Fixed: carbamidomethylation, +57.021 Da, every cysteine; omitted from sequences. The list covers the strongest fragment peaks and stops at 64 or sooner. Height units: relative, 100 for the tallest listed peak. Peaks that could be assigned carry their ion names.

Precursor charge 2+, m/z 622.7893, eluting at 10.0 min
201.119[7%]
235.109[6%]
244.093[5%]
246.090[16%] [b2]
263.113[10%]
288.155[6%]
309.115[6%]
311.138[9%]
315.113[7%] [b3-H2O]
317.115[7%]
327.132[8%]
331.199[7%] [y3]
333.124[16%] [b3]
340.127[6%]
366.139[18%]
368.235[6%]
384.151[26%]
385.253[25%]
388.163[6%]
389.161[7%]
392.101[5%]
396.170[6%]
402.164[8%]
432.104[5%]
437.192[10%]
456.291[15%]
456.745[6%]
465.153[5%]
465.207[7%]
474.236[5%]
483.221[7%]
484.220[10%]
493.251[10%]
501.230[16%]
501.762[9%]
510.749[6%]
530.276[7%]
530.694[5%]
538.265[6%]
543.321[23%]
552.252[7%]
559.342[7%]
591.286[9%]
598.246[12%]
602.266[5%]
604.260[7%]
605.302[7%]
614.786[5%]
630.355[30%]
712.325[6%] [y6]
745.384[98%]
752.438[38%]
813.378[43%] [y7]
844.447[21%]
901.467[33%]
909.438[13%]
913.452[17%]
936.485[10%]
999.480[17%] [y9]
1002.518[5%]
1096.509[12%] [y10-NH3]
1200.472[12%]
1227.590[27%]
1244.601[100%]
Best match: MNSVTYM(ox)APSK, highly likely
Formula: C52H85N13O18S2
Monoisotopic mass: 1243.5577 Da
Error: +5.1 ppm
Intensity explained: 13%
Bonds covered: 5 of 10
From protein: cysteine-S-conjugate beta-lyase (Amuc_2102, B2UPN3)
Residues: 224-234
Organism: Akkermansia muciniphila
Neutral mass: 1243.564 Da
Stretches of unproven order: M1-N2, Y6-A8, P9-K11
Another precursor seems to contribute: EGGTGVNSSAPIR [z=2] - b3 244.093, y3 385.253, b5 402.164, y4 456.291, b6 501.230, y5 543.321, y6 630.355

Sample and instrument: Sampled organism(s): Akkermansia muciniphila ATCC BAA-835. Cell pellets lysed in 8 M urea, reduced, FASP alkylation and trypsin digestion, C18 ZipTip desalting; nanoElute C18 (25 cm Aurora) separation on a timsTOF Pro in positive DDA-PASEF mode; spectral counting (NSAF) quantification. Conditions of this sample: strain: ATCC BAA-835; treatment: monoculture; medium: BHI base medium; material: cell pellet; time: 24 h. The protease used was trypsin. Instrument | timsTOF Pro.